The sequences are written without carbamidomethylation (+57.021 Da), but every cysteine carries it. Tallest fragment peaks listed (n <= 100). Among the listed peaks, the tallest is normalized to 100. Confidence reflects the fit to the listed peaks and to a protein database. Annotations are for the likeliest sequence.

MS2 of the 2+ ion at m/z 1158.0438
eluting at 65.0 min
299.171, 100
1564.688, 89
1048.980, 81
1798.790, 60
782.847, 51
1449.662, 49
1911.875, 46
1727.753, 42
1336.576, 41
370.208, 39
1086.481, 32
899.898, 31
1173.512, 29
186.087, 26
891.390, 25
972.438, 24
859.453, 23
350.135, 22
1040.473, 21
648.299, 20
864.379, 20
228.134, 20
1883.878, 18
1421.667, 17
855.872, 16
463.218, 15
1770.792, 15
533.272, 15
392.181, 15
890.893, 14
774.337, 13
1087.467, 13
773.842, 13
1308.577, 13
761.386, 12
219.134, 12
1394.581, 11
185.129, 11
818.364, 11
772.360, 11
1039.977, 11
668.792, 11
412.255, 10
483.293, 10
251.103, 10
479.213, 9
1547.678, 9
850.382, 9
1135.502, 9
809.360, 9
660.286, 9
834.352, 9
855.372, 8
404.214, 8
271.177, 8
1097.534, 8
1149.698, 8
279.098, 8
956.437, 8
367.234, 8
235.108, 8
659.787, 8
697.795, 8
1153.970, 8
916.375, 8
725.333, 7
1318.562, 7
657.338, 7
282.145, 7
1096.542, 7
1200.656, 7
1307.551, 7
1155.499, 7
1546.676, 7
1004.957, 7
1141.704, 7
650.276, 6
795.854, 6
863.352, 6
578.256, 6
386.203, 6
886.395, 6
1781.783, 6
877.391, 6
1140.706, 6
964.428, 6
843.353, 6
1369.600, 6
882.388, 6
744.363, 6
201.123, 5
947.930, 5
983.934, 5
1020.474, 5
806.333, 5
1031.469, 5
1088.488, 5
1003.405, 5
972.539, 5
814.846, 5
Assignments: {"y2": 219.134, "y4": 404.214, "b7": 657.338, "b8": 772.360, "b10": 972.438, "b11": 1086.481, "b12": 1173.512, "b13": 1336.576, "b13^2": 668.792, "b14": 1449.662, "b14^2": 725.333, "b15": 1564.688, "b15^2": 782.847, "b16": 1727.753, "b16^2": 864.379, "b17": 1798.790, "b17^2": 899.898, "b18": 1911.875, "b18^2": 956.437, "b20^2": 1048.980, "y2-18": 201.123, "y4-18": 386.203, "y19-18^2": 1020.474, "b12-18": 1155.499, "b12-18^2": 578.256, "b13-18": 1318.562, "b13-18^2": 659.787, "b15-18": 1546.676, "b15-18^2": 773.842, "b15-17^2": 774.337, "b16-18^2": 855.372, "b16-17^2": 855.872, "b17-18^2": 890.893, "b17-17^2": 891.390, "b18-17^2": 947.930, "b19-17^2": 1004.957, "b20-18^2": 1039.977, "b20-17^2": 1040.473, "a8": 744.363, "a13": 1308.577, "a14": 1421.667, "a17": 1770.792, "a18": 1883.878, "internal-AI": 185.129, "internal-AN": 186.087, "internal-IN": 228.134, "internal-YA": 235.108, "internal-SY": 251.103, "internal-DY": 279.098, "internal-AIN": 299.171, "internal-DYA": 350.135, "internal-AINA": 370.208, "internal-YLD": 392.181, "internal-INAL": 412.255, "internal-LDYA": 463.218, "internal-SYLD": 479.213, "b13-18^2 iso1": 660.286, "b15-18 iso1": 1547.678}
Candidate peptides:
1. GLSGDARDEANSYLDYAINALS (confidence 99%)
PTMs: none
Elemental formula: C98H151N27O38
Monoisotopic mass: 2314.0713 Da
Backbone bonds with an ion: 12 of 21
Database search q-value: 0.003
Protein match: C-phycocyanin alpha subunit (cpcA, Q54715)
Protein's organism: Synechocystis sp.
Observed mass: 2314.073 Da

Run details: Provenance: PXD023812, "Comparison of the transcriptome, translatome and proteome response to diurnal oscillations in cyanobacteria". Organism of origin: Synechocystis sp. PCC 6803 substr. GT-I. Conditions of this sample: strain: PCC 6803 substrain GT-I; material: cells; medium: BG-11; setting: turbidostat photobioreactor, artificial day-night light regime, 7% CO2. Digested with trypsin. For these measurements the instrument was Q Exactive HF and fragmentation was done by HCD.